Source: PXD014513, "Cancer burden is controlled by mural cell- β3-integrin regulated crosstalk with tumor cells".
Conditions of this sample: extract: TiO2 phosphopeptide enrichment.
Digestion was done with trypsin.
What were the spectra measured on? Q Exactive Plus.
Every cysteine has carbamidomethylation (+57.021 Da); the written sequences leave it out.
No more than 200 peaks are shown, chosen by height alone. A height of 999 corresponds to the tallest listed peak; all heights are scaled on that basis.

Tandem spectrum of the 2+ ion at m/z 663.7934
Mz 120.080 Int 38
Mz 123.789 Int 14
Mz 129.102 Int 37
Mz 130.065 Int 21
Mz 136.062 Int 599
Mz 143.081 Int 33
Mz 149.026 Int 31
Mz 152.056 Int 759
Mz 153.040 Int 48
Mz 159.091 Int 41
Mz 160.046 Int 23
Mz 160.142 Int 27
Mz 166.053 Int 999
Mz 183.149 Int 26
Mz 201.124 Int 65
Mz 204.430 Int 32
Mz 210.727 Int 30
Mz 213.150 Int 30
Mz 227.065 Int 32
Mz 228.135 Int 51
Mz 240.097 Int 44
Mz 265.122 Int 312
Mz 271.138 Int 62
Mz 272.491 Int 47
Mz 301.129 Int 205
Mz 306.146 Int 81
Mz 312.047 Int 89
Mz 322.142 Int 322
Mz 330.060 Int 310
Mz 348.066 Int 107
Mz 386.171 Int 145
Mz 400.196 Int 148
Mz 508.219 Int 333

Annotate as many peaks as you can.
y1 166.053 | y2 265.122 | y3 322.142 | y4 508.219 | b2 143.081 | b3 271.138 | b4 386.171 | y2-CH4SO 201.124 | int(GWG) 301.129 | int(SFA) 306.146 | int(GWGV) 400.196 | immonium F 120.080 | immonium W 159.091

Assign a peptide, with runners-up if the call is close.
AAQDSFAAGWGVM(ox) [high]

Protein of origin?
Enolase 1 (ENO1, P00924, Saccharomyces cerevisiae), residues 359 to 371.

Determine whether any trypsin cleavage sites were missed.
No missed sites.